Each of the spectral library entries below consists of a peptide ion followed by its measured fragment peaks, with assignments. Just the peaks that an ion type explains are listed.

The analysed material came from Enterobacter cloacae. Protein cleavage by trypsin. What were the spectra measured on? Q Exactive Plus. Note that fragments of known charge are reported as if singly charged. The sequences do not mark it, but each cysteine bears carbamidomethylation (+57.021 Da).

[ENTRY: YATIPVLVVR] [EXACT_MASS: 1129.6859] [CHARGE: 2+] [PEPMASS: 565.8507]
ProductMz	rel. int.	Annotation
215.139	0.013	internal-TI
235.108	0.132	b(2)
310.212	0.023	internal-IPV
318.145	0.222	b(3)-H2O
336.156	0.155	b(3)
373.259	0.011	y(3)
409.282	0.027	internal-PVLV
431.231	0.027	b(4)-H2O
486.341	0.040	y(4)
508.349	0.010	internal-PVLVV
585.410	0.021	y(5)
665.438	0.018	y(6)-NH3
682.463	1.000	y(6)
795.547	0.053	y(7)
896.596	0.178	y(8)
967.635	0.034	y(9)
How sure: very strong, 99%

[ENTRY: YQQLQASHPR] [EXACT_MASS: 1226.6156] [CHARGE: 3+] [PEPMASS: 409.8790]
ProductMz	rel. int.	Annotation
86.097	0.549	L/I immonium
101.072	0.155	Q immonium
110.072	0.287	H immonium
136.076	1.000	Y immonium
158.093	0.105	y(1)-NH3
175.119	0.303	y(1)
272.172	0.326	y(2)
292.132	0.079	b(2)
459.751	0.077	y(8)-H2O(2+)
496.265	0.171	y(4)
523.781	0.048	y(9)-H2O(2+)
567.301	0.348	y(5)
695.360	0.218	y(6)
808.445	0.060	y(7)
919.485	0.102	y(8)-NH3
1047.538	0.086	y(9)-NH3
How sure: very strong, 99%

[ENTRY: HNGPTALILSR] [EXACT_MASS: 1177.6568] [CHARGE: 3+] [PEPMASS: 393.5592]
ProductMz	rel. int.	Annotation
86.097	1.000	L/I immonium
87.056	0.035	N immonium
110.072	0.346	H immonium
112.088	0.031	R-NH3 immonium
158.093	0.042	y(1)-NH3
175.120	0.338	y(1)
252.110	0.054	b(2)
262.152	0.085	y(2)
309.130	0.031	b(3)
375.236	0.268	y(3)
488.320	0.379	y(4)
489.223	0.065	b(5)-H2O
560.260	0.057	b(6)-H2O
578.268	0.143	b(6)
601.405	0.046	y(5)
691.351	0.074	b(7)
How sure: very strong, 99%